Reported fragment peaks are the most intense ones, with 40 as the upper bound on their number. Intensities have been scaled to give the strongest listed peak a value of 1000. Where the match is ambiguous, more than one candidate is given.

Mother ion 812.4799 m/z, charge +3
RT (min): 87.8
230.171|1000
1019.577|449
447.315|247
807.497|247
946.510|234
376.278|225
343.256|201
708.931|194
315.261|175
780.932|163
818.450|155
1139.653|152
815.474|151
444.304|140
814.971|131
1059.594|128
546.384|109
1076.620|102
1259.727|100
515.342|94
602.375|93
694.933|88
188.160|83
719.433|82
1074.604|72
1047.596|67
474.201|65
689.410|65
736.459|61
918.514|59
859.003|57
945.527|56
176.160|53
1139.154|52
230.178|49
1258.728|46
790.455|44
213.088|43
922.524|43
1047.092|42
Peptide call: (+229.16)-ITASSEQLK(+229.16)PDAW(+3.99)VAK(+229.16)
Confidence: high, 90%
Runners-up: -
Chemical formula: C101[13C]12H186N23[15N]3O32 | Calculated mass: 2434.4040 Da | Bonds covered: 15 of 15 | Protein's organism: Desulfitobacterium hafniense | Measured neutral mass: 2434.418 Da | Residues the ladder does not order: none
Peak labels:
- cleaved tag, 230.171
- y7+, 1019.577
- y2+, 447.315
- y5+, 807.497
- b7+, 946.510
- y1+, 376.278
- b1+, 343.256
- b9++, 708.931
- a1+, 315.261
- b6+, 818.450
- b11++ isotope, 815.474
- b2+, 444.304
- b11++, 814.971
- b8+, 1059.594
- y3+, 546.384
- b3+, 515.342
- b4+, 602.375
- y4-NH3+, 719.433
- y15++ isotope, 1047.596
- internal PDAW(+3.99), 474.201
- b5+, 689.410
- y4+, 736.459
- a7+, 918.514
- b13++, 945.527
- a6+, 790.455
- internal PD, 213.088
- y6+, 922.524
- y15++, 1047.092

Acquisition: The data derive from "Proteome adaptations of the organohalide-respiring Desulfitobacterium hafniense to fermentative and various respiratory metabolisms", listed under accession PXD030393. The sample originates from Desulfitobacterium hafniense DCB-2. Recorded for this sample: strain: DCB-2; material: cells; extract: OFF-Gel peptide fraction; fraction: 06. Peptides were produced with trypsin as the protease. Instrument: Orbitrap Fusion Lumos; fragmentation: HCD.